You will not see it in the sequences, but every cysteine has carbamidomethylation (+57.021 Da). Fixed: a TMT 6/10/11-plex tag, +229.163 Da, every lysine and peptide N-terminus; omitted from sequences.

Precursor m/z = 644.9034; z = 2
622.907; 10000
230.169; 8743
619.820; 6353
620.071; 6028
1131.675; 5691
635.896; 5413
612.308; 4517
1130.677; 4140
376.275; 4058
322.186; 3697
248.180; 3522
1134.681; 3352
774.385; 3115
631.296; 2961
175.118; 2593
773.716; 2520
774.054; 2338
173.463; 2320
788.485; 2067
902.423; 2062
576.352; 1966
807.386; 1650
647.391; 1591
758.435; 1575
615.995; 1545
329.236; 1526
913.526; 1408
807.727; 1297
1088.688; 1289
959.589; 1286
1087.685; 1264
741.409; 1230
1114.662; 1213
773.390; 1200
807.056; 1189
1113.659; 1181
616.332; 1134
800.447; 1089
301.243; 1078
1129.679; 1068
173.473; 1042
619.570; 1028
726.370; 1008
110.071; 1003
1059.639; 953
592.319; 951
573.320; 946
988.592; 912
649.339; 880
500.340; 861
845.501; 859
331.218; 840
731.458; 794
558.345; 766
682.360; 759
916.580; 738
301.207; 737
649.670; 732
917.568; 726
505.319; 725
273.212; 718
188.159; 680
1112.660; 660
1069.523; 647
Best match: TLNNQIK, good
Elemental formula: C51[13C]8H103N13[15N]2O16; Calculated monoisotopic mass: 1287.7916 Da; Error: +0.5 ppm; Matched intensity: 18%; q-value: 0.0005; Taxon: Chaetomium thermophilum; Order not shown by the fragments: N4-Q5
Peak identities: y1 376.275, y4 731.458, y5 845.501, b1 331.218, b3 558.345, b5 800.447, b6 913.526, precursor-H2O 2+ 635.896, cleaved tag 230.169

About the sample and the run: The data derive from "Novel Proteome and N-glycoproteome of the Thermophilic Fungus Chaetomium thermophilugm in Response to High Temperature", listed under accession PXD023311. Organism: Thermochaetoides thermophila. Conditions of this sample: strain: CGMCC 3.17990; material: mycelium; medium: CCM medium; time: 3 days growth; temperature: 30, 50 and 55 °C mixed in one TMT set; fraction: 16. Enzyme: trypsin. Run on Q Exactive Plus, fragmented with HCD.